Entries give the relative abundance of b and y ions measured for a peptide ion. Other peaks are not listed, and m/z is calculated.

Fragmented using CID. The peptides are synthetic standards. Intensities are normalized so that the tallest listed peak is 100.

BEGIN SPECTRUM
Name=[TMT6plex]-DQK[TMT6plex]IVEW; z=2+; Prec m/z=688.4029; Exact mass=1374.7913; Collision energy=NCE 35
> {345.197, 15} [b1]
> {472.302, 54} [b4²⁺]
> {521.837, 82} [b5²⁺]
> {586.358, 100} [b6²⁺]
> {830.514, 3} [b3]
> {903.550, 4} [y5]
> {943.598, 5} [b4]
> {1031.609, 15} [y6]
> {1042.666, 6} [b5]
> {1171.709, 2} [b6]
END SPECTRUM

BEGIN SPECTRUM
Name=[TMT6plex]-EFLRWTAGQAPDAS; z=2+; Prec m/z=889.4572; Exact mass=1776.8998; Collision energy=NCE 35
> {359.213, 2} [b1]
> {389.167, 5} [y4]
> {460.204, 3} [y5]
> {506.281, 2} [b2]
> {595.830, 2} [b8²⁺]
> {619.365, 2} [b3]
> {645.284, 3} [y7]
> {659.859, 11} [b9²⁺]
> {695.377, 22} [b10²⁺]
> {710.354, 2} [y13²⁺]
> {716.321, 4} [y8]
> {743.904, 3} [b11²⁺]
> {775.466, 3} [b4]
> {801.417, 100} [b12²⁺]
> {817.369, 1} [y9]
> {836.936, 39} [b13²⁺]
> {961.546, 1} [b5]
> {1003.448, 2} [y10]
> {1062.593, 3} [b6]
> {1133.630, 3} [b7]
> {1159.549, 1} [y11]
> {1190.652, 2} [b8]
> {1272.633, 1} [y12]
> {1318.711, 5} [b9]
> {1389.748, 9} [b10]
> {1419.702, 2} [y13]
END SPECTRUM

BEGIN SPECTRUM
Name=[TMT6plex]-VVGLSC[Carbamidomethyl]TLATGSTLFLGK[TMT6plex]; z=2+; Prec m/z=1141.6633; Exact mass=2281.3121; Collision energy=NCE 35
> {329.239, 20} [b1]
> {376.276, 21} [y1]
> {428.307, 41} [b2]
> {433.297, 65} [y2]
> {485.328, 51} [b3]
> {546.381, 51} [y3]
> {598.413, 52} [b4]
> {612.363, 2} [y10²⁺]
> {668.906, 2} [y11²⁺]
> {685.445, 60} [b5]
> {693.450, 62} [y4]
> {799.445, 6} [y13²⁺]
> {806.534, 40} [y5]
> {845.475, 30} [b6]
> {899.503, 2} [y15²⁺]
> {907.581, 36} [y6]
> {928.013, 15} [y16²⁺]
> {946.523, 50} [b7]
> {977.548, 21} [y17²⁺]
> {994.613, 28} [y7]
> {1051.635, 98} [y8]
> {1059.607, 76} [b8]
> {1130.644, 41} [b9]
> {1152.683, 65} [y9]
> {1223.720, 100} [y10]
> {1231.692, 53} [b10]
> {1288.713, 13} [b11]
> {1336.804, 43} [y11]
> {1375.745, 15} [b12]
> {1437.851, 38} [y12]
> {1476.793, 18} [b13]
> {1589.877, 20} [b14]
> {1597.882, 54} [y13]
> {1684.914, 50} [y14]
> {1736.945, 34} [b15]
> {1797.998, 14} [y15]
> {1850.030, 26} [b16]
> {1855.020, 51} [y16]
> {1907.051, 11} [b17]
> {1954.088, 45} [y17]
END SPECTRUM

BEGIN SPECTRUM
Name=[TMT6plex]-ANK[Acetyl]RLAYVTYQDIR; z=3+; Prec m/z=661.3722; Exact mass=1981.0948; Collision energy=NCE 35
> {288.203, 36} [y2]
> {371.232, 1} [b4²⁺]
> {531.289, 1} [y4]
> {544.824, 1} [b7²⁺]
> {594.359, 5} [b8²⁺]
> {644.882, 4} [b9²⁺]
> {726.414, 3} [b10²⁺]
> {790.443, 4} [b11²⁺]
> {795.400, 2} [y6]
> {847.957, 100} [b12²⁺]
> {894.468, 1} [y7]
> {904.499, 3} [b13²⁺]
END SPECTRUM

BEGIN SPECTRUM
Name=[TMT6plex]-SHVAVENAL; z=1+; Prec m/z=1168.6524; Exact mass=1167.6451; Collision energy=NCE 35
> {454.261, 20} [b2]
> {553.330, 43} [b3]
> {624.367, 53} [b4]
> {723.435, 65} [b5]
> {852.457, 75} [y8]
> {966.521, 60} [b7]
> {1037.558, 100} [b8]
END SPECTRUM